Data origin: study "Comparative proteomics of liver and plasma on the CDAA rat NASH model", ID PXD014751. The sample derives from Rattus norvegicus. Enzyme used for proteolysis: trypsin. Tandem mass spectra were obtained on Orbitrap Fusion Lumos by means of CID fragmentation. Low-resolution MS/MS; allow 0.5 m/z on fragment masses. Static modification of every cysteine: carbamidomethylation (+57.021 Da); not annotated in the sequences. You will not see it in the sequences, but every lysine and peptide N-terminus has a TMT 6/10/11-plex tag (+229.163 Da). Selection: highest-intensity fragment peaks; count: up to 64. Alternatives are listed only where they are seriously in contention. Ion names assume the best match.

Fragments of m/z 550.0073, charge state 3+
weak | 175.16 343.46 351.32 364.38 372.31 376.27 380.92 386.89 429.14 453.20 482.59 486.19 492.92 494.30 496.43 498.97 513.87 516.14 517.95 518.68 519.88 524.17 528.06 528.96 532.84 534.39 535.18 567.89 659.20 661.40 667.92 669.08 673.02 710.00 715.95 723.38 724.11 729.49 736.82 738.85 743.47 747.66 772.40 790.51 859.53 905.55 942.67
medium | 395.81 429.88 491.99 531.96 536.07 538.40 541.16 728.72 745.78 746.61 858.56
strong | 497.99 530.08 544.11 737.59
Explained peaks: 175.16 y1 +R; 790.51 y4 +EKE; 395.81 y4^2; 453.20 y5^2 +D; 858.56 b3 +KRD; 429.88 b3^2; 673.02 b5^2 +EK; 737.59 b6^2 +E; 491.99 b6^3; 386.89 y4-H2O^2; 544.11 p-H2O^3; 859.53 b3+i
Peptide candidates: {"KRDEKER": 0.98}
Mods: only the fixed ones
Elemental formula: C62[13C]12H129N18[15N]3O20
Share of listed intensity explained: 46%
Backbone bonds with an ion: 4 of 6